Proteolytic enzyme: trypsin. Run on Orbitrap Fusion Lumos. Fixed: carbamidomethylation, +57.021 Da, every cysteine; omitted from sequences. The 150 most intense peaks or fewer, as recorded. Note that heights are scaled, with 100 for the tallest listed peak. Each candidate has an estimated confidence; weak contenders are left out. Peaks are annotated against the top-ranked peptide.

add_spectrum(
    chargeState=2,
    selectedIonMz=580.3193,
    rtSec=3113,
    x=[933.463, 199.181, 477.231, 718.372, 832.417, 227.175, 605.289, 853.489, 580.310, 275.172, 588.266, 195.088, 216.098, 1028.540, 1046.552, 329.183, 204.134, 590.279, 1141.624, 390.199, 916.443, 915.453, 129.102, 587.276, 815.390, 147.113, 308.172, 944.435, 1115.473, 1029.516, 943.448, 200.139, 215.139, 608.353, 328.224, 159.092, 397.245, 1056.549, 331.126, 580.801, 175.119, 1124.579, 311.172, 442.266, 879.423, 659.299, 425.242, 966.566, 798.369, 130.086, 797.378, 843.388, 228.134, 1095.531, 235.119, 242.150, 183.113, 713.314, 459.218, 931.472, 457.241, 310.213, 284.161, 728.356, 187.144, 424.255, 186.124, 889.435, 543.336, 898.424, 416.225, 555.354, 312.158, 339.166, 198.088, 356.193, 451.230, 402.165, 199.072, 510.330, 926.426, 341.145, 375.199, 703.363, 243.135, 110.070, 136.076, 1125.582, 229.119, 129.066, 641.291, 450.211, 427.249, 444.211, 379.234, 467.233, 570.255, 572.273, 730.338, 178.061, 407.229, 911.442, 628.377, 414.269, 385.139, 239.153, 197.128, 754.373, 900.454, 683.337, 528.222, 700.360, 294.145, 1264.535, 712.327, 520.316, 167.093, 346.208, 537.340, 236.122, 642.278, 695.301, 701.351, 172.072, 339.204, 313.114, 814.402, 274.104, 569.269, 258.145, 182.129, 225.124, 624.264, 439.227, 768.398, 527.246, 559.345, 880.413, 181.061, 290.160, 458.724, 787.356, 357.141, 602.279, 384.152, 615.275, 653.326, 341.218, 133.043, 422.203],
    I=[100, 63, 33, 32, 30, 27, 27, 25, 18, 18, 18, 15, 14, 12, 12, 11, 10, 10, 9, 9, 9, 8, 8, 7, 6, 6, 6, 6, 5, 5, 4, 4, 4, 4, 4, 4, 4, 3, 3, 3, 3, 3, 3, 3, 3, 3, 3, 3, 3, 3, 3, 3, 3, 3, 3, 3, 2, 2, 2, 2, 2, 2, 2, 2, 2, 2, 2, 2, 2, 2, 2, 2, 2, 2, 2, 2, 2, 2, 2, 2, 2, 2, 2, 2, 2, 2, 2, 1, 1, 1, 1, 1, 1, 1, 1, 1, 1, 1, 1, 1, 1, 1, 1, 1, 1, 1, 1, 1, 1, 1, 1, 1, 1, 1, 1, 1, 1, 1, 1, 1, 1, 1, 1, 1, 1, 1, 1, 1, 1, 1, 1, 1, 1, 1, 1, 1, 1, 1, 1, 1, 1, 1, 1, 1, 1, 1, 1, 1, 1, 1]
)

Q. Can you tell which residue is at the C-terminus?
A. K, that is, lysine.

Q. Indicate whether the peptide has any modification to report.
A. None to report.

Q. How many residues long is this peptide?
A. 11 residues in total.

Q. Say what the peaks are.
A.
  147.113 y1
  204.134 y2
  275.172 y3
  390.199 y4
  477.231 y5
  605.289 y6
  718.372 y7
  832.417 y8
  933.463 y9
  467.233 y9^2
  1046.552 y10
  227.175 b2
  328.224 b3
  442.266 b4
  555.354 b5
  129.102 y1-H2O
  130.086 y1-NH3
  186.124 y2-H2O
  258.145 y3-NH3
  459.218 y5-H2O
  587.276 y6-H2O
  588.266 y6-NH3
  294.145 y6-H2O^2
  700.360 y7-H2O
  701.351 y7-NH3
  814.402 y8-H2O
  815.390 y8-NH3
  915.453 y9-H2O
  916.443 y9-NH3
  458.724 y9-NH3^2
  1028.540 y10-H2O
  1029.516 y10-NH3
  310.213 b3-H2O
  424.255 b4-H2O
  425.242 b4-NH3
  537.340 b5-H2O
  199.181 a2
  414.269 a4
  129.066 AG internal
  187.144 LT-CO internal
  197.128 LT-H2O internal
  198.088 TN-H2O internal
  200.139 NL-CO internal
  215.139 LT internal
  216.098 TN internal
  228.134 NL internal
  242.150 LQ internal
  274.104 SDA internal
  311.172 LTN-H2O internal
  313.114 QSD-H2O internal
  329.183 LTN internal
  331.126 QSD internal
  356.193 NLQ internal
  402.165 QSDA internal
  444.211 LQSD internal
  457.241 TNLQ internal

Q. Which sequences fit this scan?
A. LLTNLQSDAGK, confident, 99%

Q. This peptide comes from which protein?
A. Uncharacterized protein (g.24524, A0A1B6FXI1, Cuerna arida), residues 641 to 651.

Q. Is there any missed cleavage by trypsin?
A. It has none.

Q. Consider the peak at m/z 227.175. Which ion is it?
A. m/z 227.175 represents b2, namely the first 2 residues (LL), charge 1+.

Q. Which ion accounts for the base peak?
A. It is y9 at m/z 933.463: the last 9 residues (TNLQSDAGK), charge 1+.